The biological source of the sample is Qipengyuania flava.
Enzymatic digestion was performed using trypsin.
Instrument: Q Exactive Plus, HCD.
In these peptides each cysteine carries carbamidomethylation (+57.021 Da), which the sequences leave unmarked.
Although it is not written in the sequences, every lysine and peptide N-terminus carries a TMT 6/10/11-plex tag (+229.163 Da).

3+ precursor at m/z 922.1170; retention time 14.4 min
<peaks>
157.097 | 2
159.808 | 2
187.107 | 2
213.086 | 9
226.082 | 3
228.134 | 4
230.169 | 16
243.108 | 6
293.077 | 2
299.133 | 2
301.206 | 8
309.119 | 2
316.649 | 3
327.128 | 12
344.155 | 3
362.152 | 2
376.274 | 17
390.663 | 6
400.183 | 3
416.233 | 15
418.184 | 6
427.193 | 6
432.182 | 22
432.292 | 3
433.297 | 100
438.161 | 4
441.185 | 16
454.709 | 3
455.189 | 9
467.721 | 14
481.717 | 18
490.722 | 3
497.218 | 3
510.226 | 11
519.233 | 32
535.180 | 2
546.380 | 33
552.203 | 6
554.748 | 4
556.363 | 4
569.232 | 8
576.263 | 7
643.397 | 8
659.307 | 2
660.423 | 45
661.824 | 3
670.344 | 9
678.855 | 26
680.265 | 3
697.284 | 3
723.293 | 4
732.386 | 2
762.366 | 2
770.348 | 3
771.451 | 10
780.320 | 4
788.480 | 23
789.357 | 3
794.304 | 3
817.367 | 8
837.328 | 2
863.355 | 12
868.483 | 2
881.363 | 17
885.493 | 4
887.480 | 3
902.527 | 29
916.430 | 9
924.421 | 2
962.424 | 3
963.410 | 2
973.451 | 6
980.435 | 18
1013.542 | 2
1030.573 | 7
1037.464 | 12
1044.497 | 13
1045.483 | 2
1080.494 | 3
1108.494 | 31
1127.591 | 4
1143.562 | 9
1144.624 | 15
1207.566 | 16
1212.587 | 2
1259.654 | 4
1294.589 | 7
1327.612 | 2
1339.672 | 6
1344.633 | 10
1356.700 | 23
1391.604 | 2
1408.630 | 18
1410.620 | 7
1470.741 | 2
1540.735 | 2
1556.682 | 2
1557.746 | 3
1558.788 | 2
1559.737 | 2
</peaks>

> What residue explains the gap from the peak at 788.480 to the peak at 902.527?
Taking the difference yields 114.047, in agreement with asparagine (N), residue mass 114.043.

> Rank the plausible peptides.
ADCM[Oxidation]GTVGAVSNPDNQNQNLGK - 99%

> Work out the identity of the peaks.
157.097  internal VG
187.107  internal VS
213.086  internal PD
228.134  internal NL
230.169  cleaved tag
243.108  internal NQ
299.133  internal SNP
301.206  b1
327.128  internal NPD
376.274  y1
416.233  b2
433.297  y2
455.189  internal PDNQ
546.380  y3
569.232  internal PDNQN
576.263  b3
643.397  y4-17
660.423  y4
670.344  y10-17^2+
678.855  y10^2+
697.284  internal PDNQNQ
723.293  b4
771.451  y5-17
780.320  b5
788.480  y5
817.367  b6-64
863.355  b6-18
881.363  b6
885.493  y6-17
902.527  y6
962.424  b7-18
973.451  b8-64
980.435  b7
1030.573  y7
1037.464  b8
1044.497  b9-64
1080.494  a9
1108.494  b9
1127.591  y8-17
1143.562  b10-64
1144.624  y8
1207.566  b10
1259.654  y9
1294.589  b11
1339.672  y10-17
1344.633  b12-64
1356.700  y10
1391.604  b12-17
1408.630  b12
1470.741  y11

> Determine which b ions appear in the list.
b1, b2, b3, b4, b5, b6, b7, b8, b9, b10, b11 and b12.

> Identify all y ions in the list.
y1, y2, y3, y4, y5, y6, y7, y8, y9, y10 and y11.

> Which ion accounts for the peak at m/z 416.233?
m/z 416.233 is assigned as b2, that is, the first 2 residues (AD), charge 1+.